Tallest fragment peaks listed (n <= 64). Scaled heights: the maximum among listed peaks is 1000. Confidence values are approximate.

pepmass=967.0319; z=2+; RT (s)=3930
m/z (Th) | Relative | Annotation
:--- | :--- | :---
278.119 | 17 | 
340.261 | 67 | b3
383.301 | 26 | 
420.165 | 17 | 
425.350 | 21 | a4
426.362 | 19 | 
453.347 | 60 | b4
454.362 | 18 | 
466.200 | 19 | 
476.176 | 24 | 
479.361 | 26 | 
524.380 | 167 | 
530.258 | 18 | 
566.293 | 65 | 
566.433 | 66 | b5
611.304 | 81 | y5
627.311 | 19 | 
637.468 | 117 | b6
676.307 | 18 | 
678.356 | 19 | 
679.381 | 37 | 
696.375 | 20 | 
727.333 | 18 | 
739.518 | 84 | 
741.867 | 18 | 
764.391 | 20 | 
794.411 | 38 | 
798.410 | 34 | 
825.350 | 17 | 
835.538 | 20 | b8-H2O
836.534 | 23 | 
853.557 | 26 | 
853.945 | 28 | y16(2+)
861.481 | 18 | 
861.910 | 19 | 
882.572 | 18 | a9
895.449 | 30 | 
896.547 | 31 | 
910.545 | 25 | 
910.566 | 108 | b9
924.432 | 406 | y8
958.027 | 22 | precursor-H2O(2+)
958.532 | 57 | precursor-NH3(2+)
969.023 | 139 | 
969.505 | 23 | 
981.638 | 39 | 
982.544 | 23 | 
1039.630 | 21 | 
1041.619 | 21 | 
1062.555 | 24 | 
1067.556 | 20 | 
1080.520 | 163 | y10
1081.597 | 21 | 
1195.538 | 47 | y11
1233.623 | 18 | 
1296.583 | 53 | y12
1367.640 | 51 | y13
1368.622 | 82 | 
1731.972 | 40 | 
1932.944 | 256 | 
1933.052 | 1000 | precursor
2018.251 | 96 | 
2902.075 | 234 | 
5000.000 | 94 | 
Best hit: LLILLATDGVPTDNQGHR
Confidence in the match: 99%
Modified residues: none
Formula: C84H141N25O27
Error: +3.3 ppm
Matched intensity: 53%
Stretches of unproven order: P11-D13, N14-R18

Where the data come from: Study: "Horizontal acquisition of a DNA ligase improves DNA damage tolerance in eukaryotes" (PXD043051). The analysed material came from Adineta vaga. Sample details: material: whole animal soluble protein extract. The protein sample was treated with trypsin for digestion. MS instrument: timsTOF Pro.